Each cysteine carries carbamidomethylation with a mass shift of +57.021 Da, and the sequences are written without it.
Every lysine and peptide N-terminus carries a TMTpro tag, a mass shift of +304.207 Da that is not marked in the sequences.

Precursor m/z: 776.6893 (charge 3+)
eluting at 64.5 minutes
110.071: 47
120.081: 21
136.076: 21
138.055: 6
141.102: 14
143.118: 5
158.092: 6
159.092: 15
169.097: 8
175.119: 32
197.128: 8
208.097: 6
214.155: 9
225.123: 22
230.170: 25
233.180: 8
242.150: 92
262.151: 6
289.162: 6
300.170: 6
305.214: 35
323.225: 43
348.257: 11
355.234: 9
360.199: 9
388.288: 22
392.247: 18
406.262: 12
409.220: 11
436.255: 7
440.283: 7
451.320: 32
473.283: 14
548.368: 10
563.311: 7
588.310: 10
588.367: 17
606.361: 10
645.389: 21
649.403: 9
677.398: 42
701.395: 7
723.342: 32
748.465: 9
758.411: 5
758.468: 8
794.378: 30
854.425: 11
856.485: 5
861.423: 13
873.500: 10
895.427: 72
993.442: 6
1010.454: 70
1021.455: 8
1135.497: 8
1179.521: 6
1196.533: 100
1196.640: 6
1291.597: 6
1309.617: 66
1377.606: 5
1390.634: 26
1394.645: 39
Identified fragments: 175.119 = y1, 289.162 = y2, 360.199 = y3, 473.283 = y4, 588.310 = y5, 701.395 = y6, 861.423 = y7, 1021.455 = y8, 1135.497 = y9, 392.247 = b1, 588.367 = b3, 645.389 = b4, 758.468 = b5, 873.500 = b6, 158.092 = y1-NH3, 305.214 = tag ion
Top candidate: SPVGLDCCNCCLDLANR (90%)
Modifications: only the fixed ones
Chemical formula: C86[13C]7H155N27[15N]2O32S4
Mass error: +0.4 ppm
Matched intensity: 18%
Protein match: RCG26937 (rCG_26937, A6HLR5)
Species: Rattus norvegicus
Measured neutral mass: 2327.046 Da
Residues the ladder does not order: P2-V3

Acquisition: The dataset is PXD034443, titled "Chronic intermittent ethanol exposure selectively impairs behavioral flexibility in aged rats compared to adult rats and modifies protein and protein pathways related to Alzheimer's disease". Sample origin: Rattus norvegicus. Sample details: material: hippocampus; time: young adult (8 weeks old at start); tmt mix: ethanol gavage and water gavage rats; fraction: 20. The digest was prepared with trypsin. Run on Q Exactive HF.